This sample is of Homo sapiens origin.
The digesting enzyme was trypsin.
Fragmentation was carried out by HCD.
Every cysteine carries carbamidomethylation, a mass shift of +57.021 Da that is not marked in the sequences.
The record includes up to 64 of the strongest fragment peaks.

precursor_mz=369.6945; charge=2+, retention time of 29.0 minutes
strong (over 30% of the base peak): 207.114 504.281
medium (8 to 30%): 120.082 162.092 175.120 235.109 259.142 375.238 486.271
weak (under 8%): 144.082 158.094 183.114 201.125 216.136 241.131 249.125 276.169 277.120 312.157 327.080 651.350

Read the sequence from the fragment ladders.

Precursor m/z 369.6945 at 2+ works out to 737.374 Da neutral mass.

y-ion series, C-terminus onward, starting at 19.018 (water plus a proton):
y1 175.120: +156.102 = R
y2 276.169: +101.049 = T
y3 375.238: +99.069 = V
y4 504.281: +129.043 = E
y5 651.350: +147.069 = F
MH+ minus the last y ion: 87.03 = S

SFEVTR matches; calculated mass 737.371 Da.

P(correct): 99%
Peak annotations: 120.082 = imm F | 158.094 = y(1)-NH3 | 175.120 = y(1) | 183.114 = internal-VT-H2O | 201.125 = internal-VT | 207.114 = a(2) | 235.109 = b(2) | 249.125 = internal-FE-CO | 259.142 = y(2)-NH3 | 276.169 = y(2) | 277.120 = internal-FE | 375.238 = y(3) | 486.271 = y(4)-H2O | 504.281 = y(4) | 651.350 = y(5)